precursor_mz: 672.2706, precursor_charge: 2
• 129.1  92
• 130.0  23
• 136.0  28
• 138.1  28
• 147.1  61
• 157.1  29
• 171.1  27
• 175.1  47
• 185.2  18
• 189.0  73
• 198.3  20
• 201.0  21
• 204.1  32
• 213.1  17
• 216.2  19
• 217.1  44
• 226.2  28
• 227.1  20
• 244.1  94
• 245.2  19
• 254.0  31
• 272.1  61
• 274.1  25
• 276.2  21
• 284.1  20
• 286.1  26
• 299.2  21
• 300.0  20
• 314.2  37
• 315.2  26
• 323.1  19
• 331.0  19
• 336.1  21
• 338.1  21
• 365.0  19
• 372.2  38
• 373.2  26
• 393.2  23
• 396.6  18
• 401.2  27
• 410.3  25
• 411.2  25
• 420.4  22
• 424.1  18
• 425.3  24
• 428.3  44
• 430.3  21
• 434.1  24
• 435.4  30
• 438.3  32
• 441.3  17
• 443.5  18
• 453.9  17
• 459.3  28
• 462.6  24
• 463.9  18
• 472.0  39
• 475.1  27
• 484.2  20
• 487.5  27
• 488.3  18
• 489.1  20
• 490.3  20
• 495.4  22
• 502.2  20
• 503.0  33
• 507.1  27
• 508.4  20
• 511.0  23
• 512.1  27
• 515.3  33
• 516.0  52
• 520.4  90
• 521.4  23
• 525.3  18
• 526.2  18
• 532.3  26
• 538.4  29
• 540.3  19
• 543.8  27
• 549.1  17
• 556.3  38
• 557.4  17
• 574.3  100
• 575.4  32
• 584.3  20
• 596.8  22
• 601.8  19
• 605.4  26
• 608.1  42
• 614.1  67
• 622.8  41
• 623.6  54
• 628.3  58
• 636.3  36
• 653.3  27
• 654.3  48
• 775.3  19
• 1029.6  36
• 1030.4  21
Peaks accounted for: y5+ (574.3), y2+ (244.1), y1-H2O+ (129.1), a2+ (189.0), y1+ (147.1), precursor-H3PO4++ (623.6), b2+ (217.1), y3+ (372.2), y10-H3PO4++ (515.3), y5+ iso1 (575.4), y4+ (459.3), y2-H2O+ (226.2), b4-H2O+ (401.2), b3-H2O+ (286.1), y6++ (336.1), a3+ (276.2), y4-H2O+ (441.3)
Sequences that fit: {"SESDSS[Phospho]PDSKPK": 0.45, "SES[Phospho]DSSPDSKPK": 0.30, "SESDS[Phospho]SPDSKPK": 0.20}
Protein: Serine/arginine repetitive matrix protein 2 (Srrm2, Q8BTI8) | Taxon: Mus musculus

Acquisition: The sample under study is from Mus musculus. Source instrument: Orbitrap Fusion Lumos. The fragment scans are low resolution (about ±0.5 m/z).